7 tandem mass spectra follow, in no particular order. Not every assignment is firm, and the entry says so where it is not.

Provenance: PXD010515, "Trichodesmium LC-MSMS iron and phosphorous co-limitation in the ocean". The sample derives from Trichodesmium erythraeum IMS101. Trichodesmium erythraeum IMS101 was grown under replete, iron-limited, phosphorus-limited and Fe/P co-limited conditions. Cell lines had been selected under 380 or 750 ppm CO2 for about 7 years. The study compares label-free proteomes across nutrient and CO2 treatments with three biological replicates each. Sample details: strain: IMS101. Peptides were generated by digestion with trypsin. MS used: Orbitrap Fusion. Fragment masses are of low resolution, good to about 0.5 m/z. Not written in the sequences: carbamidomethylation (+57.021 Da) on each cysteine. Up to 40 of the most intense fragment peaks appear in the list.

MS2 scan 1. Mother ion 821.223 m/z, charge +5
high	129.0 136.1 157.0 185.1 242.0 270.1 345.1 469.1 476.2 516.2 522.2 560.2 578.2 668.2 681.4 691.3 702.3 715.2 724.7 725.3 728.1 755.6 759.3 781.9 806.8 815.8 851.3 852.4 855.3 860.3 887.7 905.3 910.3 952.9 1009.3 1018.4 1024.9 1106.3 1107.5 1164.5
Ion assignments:
578.2,y6
691.3,y7
1107.5,y11
185.1,b2
1164.5,b11
1024.9,b19 2+
157.0,a2
Ranking:
- AIAQLKPDVEVHFISAVTENMVSGHAIHPGDFLTASN(+0.98)GK | 0.70
- AIAQLKPDVEVHFISAVTENMVSGHAIHPGDFLTASNGK selected as M+1 | 0.20
The extra dalton could be deamidation or an isotope peak.
From protein: Probable cytosol aminopeptidase (pepA, Q11A96)

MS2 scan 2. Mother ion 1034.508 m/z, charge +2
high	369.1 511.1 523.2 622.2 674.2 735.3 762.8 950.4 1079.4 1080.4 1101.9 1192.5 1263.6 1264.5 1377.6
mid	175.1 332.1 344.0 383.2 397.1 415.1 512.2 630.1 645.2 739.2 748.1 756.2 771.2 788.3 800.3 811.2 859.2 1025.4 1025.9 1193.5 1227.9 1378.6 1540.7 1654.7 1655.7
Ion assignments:
175.1,y1
523.2,y4
622.2,y5
735.3,y6
950.4,y8
1079.4,y9
1192.5,y10
1263.6,y11
1377.6,y12
1540.7,y13
771.2,y13 2+
1654.7,y14
397.1,b4-NH3
511.1,b5-NH3
674.2,b6-NH3
788.3,b7-NH3
859.2,b8-NH3
1025.4,precursor-H2O 2+
1080.4,y9 isotope
1193.5,y10 isotope
1264.5,y11 isotope
1378.6,y12 isotope
1655.7,y14 isotope
Ranking:
- QN(+0.98)GINYNALESQIVNSFR | 0.90
Chemical formula: C89H138N26O31; From protein: peptidylprolyl isomerase (Tery_3559, Q10YN0)

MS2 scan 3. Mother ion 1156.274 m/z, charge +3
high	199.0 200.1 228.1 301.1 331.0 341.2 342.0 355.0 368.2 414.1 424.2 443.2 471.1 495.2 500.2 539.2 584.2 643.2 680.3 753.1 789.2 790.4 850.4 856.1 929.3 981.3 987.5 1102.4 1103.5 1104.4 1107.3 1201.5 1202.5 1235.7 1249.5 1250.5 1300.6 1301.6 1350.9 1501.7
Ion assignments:
331.0,y3
680.3,y6
850.4,y8
987.5,y9
1102.4,y10
1201.5,y11
1300.6,y12
929.3,y18 2+
1249.5,y24 2+
301.1,b4
471.1,b6
584.2,b7
Ranking:
- GGADAVLIASNPLSTQDDVAASLVVDHGISVYAIK | 0.90
Chemical formula: C152H248N40O52; From protein: Adenosylhomocysteinase (ahcY, Q111K6); Peptide ends: one end was not made by the enzyme

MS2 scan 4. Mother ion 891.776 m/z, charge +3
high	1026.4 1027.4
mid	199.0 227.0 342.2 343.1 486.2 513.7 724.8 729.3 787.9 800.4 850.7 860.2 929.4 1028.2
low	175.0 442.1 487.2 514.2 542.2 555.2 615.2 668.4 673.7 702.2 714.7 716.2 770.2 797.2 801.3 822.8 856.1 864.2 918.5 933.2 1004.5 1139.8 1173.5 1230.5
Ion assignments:
175.0,y1
486.2,y4
615.2,y5
729.3,y6
800.4,y7
929.4,y8
1026.4,y9
513.7,y9 2+
1173.5,y10
1230.5,y11
822.8,y15 2+
227.0,b2
342.2,b3
668.4,b6
199.0,a2
487.2,y4 isotope
801.3,y7 isotope
1027.4,y9 isotope
Ranking:
- LIDVQVFVDQNGN(+0.98)GFPEANEPITR | 0.20
- LIDVQVFVDQN(+0.98)GNGFPEANEPITR | 0.20
- something else | 0.60
These differ only in where the modification sits.

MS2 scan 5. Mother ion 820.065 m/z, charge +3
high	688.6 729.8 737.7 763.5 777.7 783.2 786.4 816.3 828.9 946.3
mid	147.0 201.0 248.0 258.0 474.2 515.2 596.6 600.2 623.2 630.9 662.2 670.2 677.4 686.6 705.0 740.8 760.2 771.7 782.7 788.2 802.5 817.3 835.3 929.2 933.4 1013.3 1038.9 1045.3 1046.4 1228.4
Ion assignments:
147.0,y1
248.0,y2
662.2,y6
933.4,y9
515.2,b5
258.0,b5 2+
760.2,b8
946.3,b10
1045.3,b11
596.6,b12 2+
623.2,b13-H2O 2+
782.7,b16-H2O 2+
763.5,b15 2+ or y7
1046.4,b11 isotope
Ranking:
- RGETASSAGEVM(+15.99)AFN(+0.98)GITAETLTK | 0.95
Chemical formula: C102H168N28O40S; From protein: Transketolase, central region (Tery_4645, Q10VV8)

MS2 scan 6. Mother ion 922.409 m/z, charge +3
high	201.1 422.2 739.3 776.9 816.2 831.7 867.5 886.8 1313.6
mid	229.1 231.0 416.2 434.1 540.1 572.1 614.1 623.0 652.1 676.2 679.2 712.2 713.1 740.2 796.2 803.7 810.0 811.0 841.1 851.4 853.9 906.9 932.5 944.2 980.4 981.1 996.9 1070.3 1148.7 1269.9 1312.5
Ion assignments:
422.2,y4
652.1,y6
739.3,y7
867.5,y8
434.1,y8 2+
980.4,y9
996.9,y19 2+
229.1,b2
201.1,a2
Ranking:
- VESDTELSADNASIDTDIQSTESTSK with a sodium ion in place of a proton (+21.982 Da); the site is not settled | 0.40
- something else | 0.60

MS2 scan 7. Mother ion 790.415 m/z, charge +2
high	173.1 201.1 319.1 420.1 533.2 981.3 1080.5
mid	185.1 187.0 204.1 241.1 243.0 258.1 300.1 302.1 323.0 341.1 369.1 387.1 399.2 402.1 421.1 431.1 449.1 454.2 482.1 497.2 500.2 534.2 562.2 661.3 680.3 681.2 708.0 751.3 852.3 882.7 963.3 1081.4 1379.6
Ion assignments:
204.1,y2
319.1,y3
420.1,y4
533.2,y5
680.3,y6
751.3,y7
852.3,y8
981.3,y9
1080.5,y10
1379.6,y13
201.1,b2
258.1,b3
387.1,b4
500.2,b5
187.0,y2-NH3
302.1,y3-NH3
402.1,y4-H2O
963.3,y9-H2O
369.1,b4-H2O
482.1,b5-H2O
173.1,a2
421.1,y4 isotope
534.2,y5 isotope
681.2,y6 isotope
1081.4,y10 isotope
Ranking:
- SIGELVETAFITN(+0.98)GK | 0.99
Chemical formula: C70H114N16O25; From protein: PfkB (Tery_3284, Q10ZC8)